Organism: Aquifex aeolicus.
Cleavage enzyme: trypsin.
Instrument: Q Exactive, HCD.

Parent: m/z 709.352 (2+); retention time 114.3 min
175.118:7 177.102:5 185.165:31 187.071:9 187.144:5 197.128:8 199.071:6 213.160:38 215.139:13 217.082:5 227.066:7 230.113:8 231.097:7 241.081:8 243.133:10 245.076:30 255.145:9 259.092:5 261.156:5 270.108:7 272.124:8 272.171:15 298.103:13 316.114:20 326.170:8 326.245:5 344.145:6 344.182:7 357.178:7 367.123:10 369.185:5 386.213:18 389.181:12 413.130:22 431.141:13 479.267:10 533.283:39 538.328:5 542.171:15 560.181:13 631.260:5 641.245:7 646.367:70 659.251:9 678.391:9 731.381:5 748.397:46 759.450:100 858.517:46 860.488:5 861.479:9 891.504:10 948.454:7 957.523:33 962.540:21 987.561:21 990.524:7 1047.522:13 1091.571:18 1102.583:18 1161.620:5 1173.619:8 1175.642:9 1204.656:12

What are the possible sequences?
{"EDADEVIIFNPR": "99%"}

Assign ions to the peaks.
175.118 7 y1
177.102 5 n/a
185.165 31 int(VI-CO)
187.071 9 int(DA)
187.144 5 n/a
197.128 8 n/a
199.071 6 n/a
213.160 38 int(VI)
215.139 13 n/a
217.082 5 a2
227.066 7 b2-H2O
230.113 8 n/a
231.097 7 n/a
241.081 8 n/a
243.133 10 n/a
245.076 30 b2
255.145 9 y2-NH3
259.092 5 n/a
261.156 5 n/a
270.108 7 n/a
272.124 8 n/a
272.171 15 y2
298.103 13 b3-H2O
316.114 20 b3
326.170 8 n/a
326.245 5 int(VII)
344.145 6 int(DEV)
344.182 7 n/a
357.178 7 n/a
367.123 10 n/a
369.185 5 y3-NH3
386.213 18 y3
389.181 12 n/a
413.130 22 b4-H2O
431.141 13 b4
479.267 10 n/a
533.283 39 y4
538.328 5 n/a
542.171 15 b5-H2O
560.181 13 b5
631.260 5 a6
641.245 7 b6-H2O
646.367 70 y5
659.251 9 b6
678.391 9 n/a
731.381 5 n/a
748.397 46 n/a
759.450 100 y6
858.517 46 y7
860.488 5 n/a
861.479 9 n/a
891.504 10 n/a
948.454 7 n/a
957.523 33 n/a
962.540 21 n/a
987.561 21 y8
990.524 7 n/a
1047.522 13 n/a
1091.571 18 n/a
1102.583 18 y9
1161.620 5 n/a
1173.619 8 y10
1175.642 9 n/a
1204.656 12 n/a

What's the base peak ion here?
The peak at m/z 759.450 is y6: the last 6 residues (IIFNPR), charge 1+.

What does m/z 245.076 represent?
m/z: 245.076 | Ion: b2 | Description: the first 2 residues (ED), charge 1+

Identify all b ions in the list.
b2, b3, b4, b5 and b6.